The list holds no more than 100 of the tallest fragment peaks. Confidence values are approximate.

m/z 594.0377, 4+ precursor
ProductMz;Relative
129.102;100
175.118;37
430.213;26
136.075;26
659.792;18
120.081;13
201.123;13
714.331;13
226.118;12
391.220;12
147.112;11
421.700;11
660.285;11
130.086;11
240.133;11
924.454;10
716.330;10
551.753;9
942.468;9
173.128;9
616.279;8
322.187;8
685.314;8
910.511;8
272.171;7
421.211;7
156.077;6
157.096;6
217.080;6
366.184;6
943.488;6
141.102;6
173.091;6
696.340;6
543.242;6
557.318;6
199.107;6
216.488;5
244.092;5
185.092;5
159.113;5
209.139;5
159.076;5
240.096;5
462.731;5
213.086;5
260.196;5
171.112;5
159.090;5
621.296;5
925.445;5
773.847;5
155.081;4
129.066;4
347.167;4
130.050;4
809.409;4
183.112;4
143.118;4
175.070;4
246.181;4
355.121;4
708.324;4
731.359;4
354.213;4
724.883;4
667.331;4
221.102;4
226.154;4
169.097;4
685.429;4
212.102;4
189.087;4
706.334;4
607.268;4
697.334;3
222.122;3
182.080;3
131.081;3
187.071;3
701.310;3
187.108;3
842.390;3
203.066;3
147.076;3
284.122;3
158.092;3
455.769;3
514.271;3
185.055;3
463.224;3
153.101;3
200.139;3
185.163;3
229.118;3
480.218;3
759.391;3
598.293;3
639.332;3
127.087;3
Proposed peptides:
1. EKNREGLDLSEQDQPMRGDR - probable, 90%
Mods: none; Molecular formula: C94H157N33O37S; Monoisotopic mass: 2372.1139 Da; Mass error: +3.3 ppm; Cleavages seen: 9 of 19; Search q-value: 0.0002; Order not shown by the fragments: E1-L7, Q12-D13, P15-R17, G18-D19
Peaks accounted for: 158.092 is y(1)-NH3, 175.118 is y(1), 240.133 is b(2)-H2O, 347.167 is y(3), 366.184 is y(6)^2+, 421.211 is y(7)-H2O^2+, 421.700 is y(7)-NH3^2+, 430.213 is y(7)^2+, 462.731 is b(8)-H2O^2+, 463.224 is b(8)-NH3^2+, 543.242 is y(9)-NH3^2+, 551.753 is y(9)^2+, 607.268 is y(10)-H2O^2+, 616.279 is y(10)^2+, 659.792 is y(11)^2+, 696.340 is b(6)-H2O, 697.334 is b(6)-NH3, 714.331 is y(6)-NH3, 716.330 is y(12)^2+, 731.359 is y(6), 773.847 is y(13)^2+, 842.390 is y(7)-NH3, 924.454 is b(8)-H2O, 925.445 is b(8)-NH3, 942.468 is b(8)

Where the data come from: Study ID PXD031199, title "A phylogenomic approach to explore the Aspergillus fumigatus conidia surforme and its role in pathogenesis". Experimental condition: material: conidial surface peptides (trypsin shaving); medium: potato dextrose agar. Proteins were subjected to digestion with trypsin. Note that the instrument was Q Exactive HF.